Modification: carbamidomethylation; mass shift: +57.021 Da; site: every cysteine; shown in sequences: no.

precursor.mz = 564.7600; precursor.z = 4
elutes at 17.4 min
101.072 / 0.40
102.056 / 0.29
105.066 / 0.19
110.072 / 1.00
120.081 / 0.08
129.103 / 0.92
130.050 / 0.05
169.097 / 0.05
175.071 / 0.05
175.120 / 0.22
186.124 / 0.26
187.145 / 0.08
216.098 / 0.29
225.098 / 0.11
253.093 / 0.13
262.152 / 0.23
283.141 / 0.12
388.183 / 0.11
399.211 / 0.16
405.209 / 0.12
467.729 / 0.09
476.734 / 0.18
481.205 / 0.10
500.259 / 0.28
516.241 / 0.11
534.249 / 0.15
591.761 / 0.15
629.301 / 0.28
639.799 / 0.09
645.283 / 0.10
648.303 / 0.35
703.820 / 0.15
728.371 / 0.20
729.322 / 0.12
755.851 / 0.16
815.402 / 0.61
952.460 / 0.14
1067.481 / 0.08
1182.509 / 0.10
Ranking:
1. GKDSQETSQLDDHSVETHSR [99%]
Modified residues: none
Molecular formula: C89H142N30O39
Calculated monoisotopic mass: 2255.0050 Da
Matched intensity: 80%
Protein match: Secreted phosphoprotein 1 (SPP1, F7AYC1)
Residues: 220-239
Taxon: Equus caballus
Order not shown by the fragments: G1-K2, D3-S4, S8-Q9
Identified fragments:
101.072 / 0.40 "Q immonium"
102.056 / 0.29 "E immonium"
105.066 / 0.19 "none"
110.072 / 1.00 "H immonium"
120.081 / 0.08 "none"
129.103 / 0.92 "none"
130.050 / 0.05 "none"
169.097 / 0.05 "b2-NH3"
175.071 / 0.05 "none"
175.120 / 0.22 "y1"
186.124 / 0.26 "b2"
187.145 / 0.08 "none"
216.098 / 0.29 "internal SQ"
225.098 / 0.11 "internal HS"
253.093 / 0.13 "internal DH"
262.152 / 0.23 "y2"
283.141 / 0.12 "b3-H2O"
388.183 / 0.11 "b4"
399.211 / 0.16 "y3"
405.209 / 0.12 "none"
467.729 / 0.09 "y8-H2O++"
476.734 / 0.18 "y8++"
481.205 / 0.10 "internal LDDH"
500.259 / 0.28 "y4"
516.241 / 0.11 "b5"
534.249 / 0.15 "y9++"
591.761 / 0.15 "y10++"
629.301 / 0.28 "y5"
639.799 / 0.09 "none"
645.283 / 0.10 "b6"
648.303 / 0.35 "y11++"
703.820 / 0.15 "y12-NH3++"
728.371 / 0.20 "y6"
729.322 / 0.12 "none"
755.851 / 0.16 "y13++"
815.402 / 0.61 "y7"
952.460 / 0.14 "y8"
1067.481 / 0.08 "y9"
1182.509 / 0.10 "y10"

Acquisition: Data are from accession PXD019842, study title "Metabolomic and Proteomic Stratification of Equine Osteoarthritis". Origin (species): Equus caballus. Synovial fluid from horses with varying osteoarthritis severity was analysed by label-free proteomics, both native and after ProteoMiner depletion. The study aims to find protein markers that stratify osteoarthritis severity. The proteins were cleaved with trypsin. MS instrument: Q Exactive.